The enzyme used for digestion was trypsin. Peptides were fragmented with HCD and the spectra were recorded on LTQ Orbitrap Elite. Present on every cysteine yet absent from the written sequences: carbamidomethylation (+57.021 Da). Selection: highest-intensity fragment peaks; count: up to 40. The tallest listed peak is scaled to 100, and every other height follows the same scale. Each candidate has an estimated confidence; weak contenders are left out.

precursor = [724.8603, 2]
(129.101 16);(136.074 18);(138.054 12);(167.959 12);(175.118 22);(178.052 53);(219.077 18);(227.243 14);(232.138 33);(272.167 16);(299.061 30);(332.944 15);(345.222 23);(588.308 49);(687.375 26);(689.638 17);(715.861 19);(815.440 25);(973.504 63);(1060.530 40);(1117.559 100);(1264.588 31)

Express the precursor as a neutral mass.
1447.706 Da, where the mass equals 2 times (m/z − 1.00728).

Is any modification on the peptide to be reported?
Yes. Reportable: oxidation on M3.

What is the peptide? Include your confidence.
IAM[Oxidation]GSGTQVQDIGR 99%

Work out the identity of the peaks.
y1 at 175.118; int. AM[Oxidation] at 219.077; y2 at 232.138; y3 at 345.222; y5 at 588.308; y6 at 687.375; prec-H2O 2+ at 715.861; y7 at 815.440; y9 at 973.504; y10 at 1060.530; y11 at 1117.559; y12 at 1264.588